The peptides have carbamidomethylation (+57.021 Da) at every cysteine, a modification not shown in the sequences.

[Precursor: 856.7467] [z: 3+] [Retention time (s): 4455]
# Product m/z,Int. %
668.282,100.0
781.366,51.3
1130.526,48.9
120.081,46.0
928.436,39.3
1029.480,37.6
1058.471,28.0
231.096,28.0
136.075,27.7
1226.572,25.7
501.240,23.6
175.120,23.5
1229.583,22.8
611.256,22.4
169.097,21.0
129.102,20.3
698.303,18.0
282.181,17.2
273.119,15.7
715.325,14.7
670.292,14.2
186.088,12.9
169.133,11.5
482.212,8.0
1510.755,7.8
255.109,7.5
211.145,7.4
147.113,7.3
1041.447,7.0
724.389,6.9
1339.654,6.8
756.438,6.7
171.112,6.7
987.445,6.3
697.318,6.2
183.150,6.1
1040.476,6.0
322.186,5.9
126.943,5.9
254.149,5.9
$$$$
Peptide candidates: {"ANSVDEVSGQAPAIVTTFLGECFR": "probable"}
Formula: C111H174N30O38S
Monoisotopic mass: 2567.2326 Da
Backbone bonds with an ion: 16 of 23
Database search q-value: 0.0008
Residues whose order the peaks leave open: A1-N2, V4-V7, S8-Q10, P12-A13
Fragment matches:
- 175.120: y1+
- 322.186: y2+
- 482.212: y3+
- 611.256: y4+
- 668.282: y5+
- 781.366: y6+
- 928.436: y7+
- 1029.480: y8+
- 1130.526: y9+
- 1229.583: y10+
- 1510.755: y13+
- 186.088: b2+
- 273.119: b3+
- 715.325: b7+
- 987.445: b10+
- 1058.471: b11+
- 1226.572: b13+
- 1339.654: b14+
- 255.109: b3-H2O+
- 697.318: b7-H2O+
- 698.303: b7-NH3+
- 1040.476: b11-H2O+
- 1041.447: b11-NH3+
- 169.097: internal-AP
- 171.112: internal-LG
- 282.181: internal-PAI
- 120.081: imm(F)

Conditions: Digestion was done with trypsin. Spectra were acquired by HCD fragmentation.